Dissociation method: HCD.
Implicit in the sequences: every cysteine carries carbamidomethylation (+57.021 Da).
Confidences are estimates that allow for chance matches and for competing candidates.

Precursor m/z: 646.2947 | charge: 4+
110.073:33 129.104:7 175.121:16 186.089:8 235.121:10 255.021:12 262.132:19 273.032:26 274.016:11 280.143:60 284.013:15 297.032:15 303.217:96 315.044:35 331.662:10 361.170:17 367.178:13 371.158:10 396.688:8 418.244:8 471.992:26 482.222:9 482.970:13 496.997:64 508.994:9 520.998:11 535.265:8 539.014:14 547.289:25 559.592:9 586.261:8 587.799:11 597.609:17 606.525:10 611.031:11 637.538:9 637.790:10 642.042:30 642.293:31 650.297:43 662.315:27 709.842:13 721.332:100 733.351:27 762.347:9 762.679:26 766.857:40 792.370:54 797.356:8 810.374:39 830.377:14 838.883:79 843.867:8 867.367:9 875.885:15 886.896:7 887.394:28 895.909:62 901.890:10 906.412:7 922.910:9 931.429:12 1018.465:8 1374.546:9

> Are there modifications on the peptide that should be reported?
No.

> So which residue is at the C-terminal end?
Arginine (R)

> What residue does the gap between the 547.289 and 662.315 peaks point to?
Here the gap is 115.026, a match for aspartate (D) with its residue mass of 115.027.

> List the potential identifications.
1. AAHPSADAANGSNEDRGEVADEDKR (0.99)

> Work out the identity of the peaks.
175.121 is y1+, 303.217 is y2+, 418.244 is y3+, 547.289 is y4+, 662.315 is y5+, 331.662 is y5++, 733.351 is y6+, 367.178 is y6++, 587.799 is y10++, 709.842 is y12++, 766.857 is y13++, 810.374 is y14++, 838.883 is y15++, 559.592 is y15+++, 895.909 is y16++, 597.609 is y16+++, 931.429 is y17++, 280.143 is b3+, 535.265 is b6+, 650.297 is b7+, 721.332 is b8+, 361.170 is b8++, 792.370 is b9+, 396.688 is b9++, 906.412 is b10+, 482.222 is b11++, 875.885 is b18++, 830.377 is y15-NH3++, 886.896 is y16-H2O++, 887.394 is y16-NH3++, 922.910 is y17-NH3++, 262.132 is b3-H2O+, 867.367 is b18-NH3++, 642.042 is p-NH3++++, 186.089 is AN internal, 235.121 is HP internal, 371.158 is PSAD internal, 110.073 is imm(H), 642.293 is p-NH3++++ 13C

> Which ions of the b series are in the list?
b3, b6, b7, b8, b9, b10, b11 and b18.